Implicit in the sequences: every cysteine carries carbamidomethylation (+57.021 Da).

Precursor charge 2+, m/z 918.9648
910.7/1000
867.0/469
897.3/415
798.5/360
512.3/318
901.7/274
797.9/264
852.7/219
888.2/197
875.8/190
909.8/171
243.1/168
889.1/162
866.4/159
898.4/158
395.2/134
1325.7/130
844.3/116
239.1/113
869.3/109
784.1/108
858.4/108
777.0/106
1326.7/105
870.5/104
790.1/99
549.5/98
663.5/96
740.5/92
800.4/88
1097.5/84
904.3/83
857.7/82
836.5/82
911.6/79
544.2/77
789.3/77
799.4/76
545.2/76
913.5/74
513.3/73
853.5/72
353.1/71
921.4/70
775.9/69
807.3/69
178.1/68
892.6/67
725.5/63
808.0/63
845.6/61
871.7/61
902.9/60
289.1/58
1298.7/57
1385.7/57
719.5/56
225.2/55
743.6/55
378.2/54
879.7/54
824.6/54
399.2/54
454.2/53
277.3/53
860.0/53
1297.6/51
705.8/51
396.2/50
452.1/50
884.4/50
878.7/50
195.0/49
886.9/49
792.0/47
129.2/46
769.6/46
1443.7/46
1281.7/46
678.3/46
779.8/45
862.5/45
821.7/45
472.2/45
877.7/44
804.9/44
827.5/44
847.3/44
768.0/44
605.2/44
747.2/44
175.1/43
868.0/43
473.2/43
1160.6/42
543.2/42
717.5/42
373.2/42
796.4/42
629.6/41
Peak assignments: 243.1 -> y2 +HS, 399.2 -> y3 +R, 512.3 -> y4 +L, 740.5 -> y6 +VE, 1160.6 -> y10, 1385.7 -> y12 +PQ, 239.1 -> b2 +TH, 395.2 -> b3 +R, 1097.5 -> b10, 1325.7 -> b12 +VE, 663.5 -> b12 2+, 797.9 -> b14 2+ +LR, 866.4 -> b15 2+ +H, 225.2 -> y2-H2O, 378.2 -> b3-NH3, 796.4 -> a7, 1297.6 -> a12, 549.5 -> b10 2+ or b5, 909.8 -> prec-H2O 2+, 396.2 -> b3 isotope, 513.3 -> y4 isotope, 1326.7 -> b12 isotope
Suggested sequence: THRGPQFGSEVELRHS
Conf.: firm, 99%
PTMs: none
Elemental formula: C78H121N27O25
Theoretical neutral mass: 1835.9027 Da
Mass error: +6.7 ppm
Intensity explained: 24%
Bond coverage: 9 of 15
Residues whose order the peaks leave open: T1-H2, P5-Q6, F7-E10, V11-E12

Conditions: Source organism: Sus scrofa domesticus. Sample details: strain: Duroc; material: seminal plasma extracellular vesicles; method: nano-LC C18, Orbitrap Fusion Lumos, positive mode, data-dependent acquisition. Proteolysis was carried out with trypsin. The fragments were produced by HCD. Expect fragment mass errors of up to 0.5 m/z.